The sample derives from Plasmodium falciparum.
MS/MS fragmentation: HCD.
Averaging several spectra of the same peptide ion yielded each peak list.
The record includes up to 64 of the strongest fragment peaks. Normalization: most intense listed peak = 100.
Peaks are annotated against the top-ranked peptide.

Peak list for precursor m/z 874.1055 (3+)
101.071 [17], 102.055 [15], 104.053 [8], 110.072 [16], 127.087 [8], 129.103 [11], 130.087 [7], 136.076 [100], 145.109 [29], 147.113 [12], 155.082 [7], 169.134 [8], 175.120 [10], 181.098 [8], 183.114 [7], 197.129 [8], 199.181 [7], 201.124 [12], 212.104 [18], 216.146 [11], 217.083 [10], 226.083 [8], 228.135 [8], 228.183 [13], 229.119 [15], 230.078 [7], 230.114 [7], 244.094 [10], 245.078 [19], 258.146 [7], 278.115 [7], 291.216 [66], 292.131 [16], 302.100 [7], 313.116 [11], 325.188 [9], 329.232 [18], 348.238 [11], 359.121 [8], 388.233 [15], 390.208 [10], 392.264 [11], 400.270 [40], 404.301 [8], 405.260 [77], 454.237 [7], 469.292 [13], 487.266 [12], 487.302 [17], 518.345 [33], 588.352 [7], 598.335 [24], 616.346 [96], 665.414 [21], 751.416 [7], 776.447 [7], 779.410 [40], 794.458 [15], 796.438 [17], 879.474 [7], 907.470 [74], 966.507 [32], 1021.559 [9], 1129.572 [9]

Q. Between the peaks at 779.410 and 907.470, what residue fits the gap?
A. Spacing 128.060 -> glutamine (Q), residue mass 128.059.

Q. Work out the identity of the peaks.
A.
101.071	imm(Q)
102.055	imm(E)
136.076	imm(Y)
145.109	intact tag
201.124	internal-LD-CO
216.146	b1
217.083	internal-SE
226.083	internal-EN-H2O
228.135	internal-IN
229.119	internal-LD
244.094	internal-EN
245.078	internal-DE
278.115	internal-NY
291.216	y1
292.131	internal-YQ
302.100	internal-GDE
329.232	b2
359.121	internal-DEN
388.233	y2-NH3
390.208	internal-EFI
400.270	b3
405.260	y2
469.292	b4-H2O
487.302	b4
518.345	y3
588.352	a5
598.335	b5-H2O
616.346	b5
665.414	y4
751.416	a6
776.447	y5-H2O
779.410	b6
794.458	y5
879.474	a7
907.470	b7
966.507	y7
1129.572	y8

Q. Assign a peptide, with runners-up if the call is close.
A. [+144.1021]-ALASEYQILDENYGDEFINK[+144.1021] [0.99]

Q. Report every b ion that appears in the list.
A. b1, b2, b3, b4, b5, b6 and b7.